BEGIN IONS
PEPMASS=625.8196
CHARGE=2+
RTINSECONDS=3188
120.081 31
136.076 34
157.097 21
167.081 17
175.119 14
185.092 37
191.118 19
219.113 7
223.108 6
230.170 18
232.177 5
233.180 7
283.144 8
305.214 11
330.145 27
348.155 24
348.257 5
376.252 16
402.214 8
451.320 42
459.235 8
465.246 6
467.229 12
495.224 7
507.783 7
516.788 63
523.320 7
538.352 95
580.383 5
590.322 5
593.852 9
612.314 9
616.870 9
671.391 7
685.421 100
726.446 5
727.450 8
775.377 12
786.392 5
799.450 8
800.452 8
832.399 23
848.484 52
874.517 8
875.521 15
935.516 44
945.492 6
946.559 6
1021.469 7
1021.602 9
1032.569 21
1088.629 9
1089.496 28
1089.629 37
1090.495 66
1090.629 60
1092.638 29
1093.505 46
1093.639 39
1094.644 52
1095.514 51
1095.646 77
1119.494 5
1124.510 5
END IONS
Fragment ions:
- 175.119: y1
- 786.392: y6
- 465.246: b1
- 612.314: b2
- 775.377: b3
- 832.399: b4
- 402.214: y3-NH3
- 459.235: y4-NH3
- 120.081: imm(F)
- 136.076: imm(Y)
- 305.214: cleaved tag
Sequence: (tmtpro)-C(cam)FYGPFR 0.55
Measured neutral mass: 1249.625 Da

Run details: Species: Mus musculus. Protease used: trypsin. Fragmentation | HCD.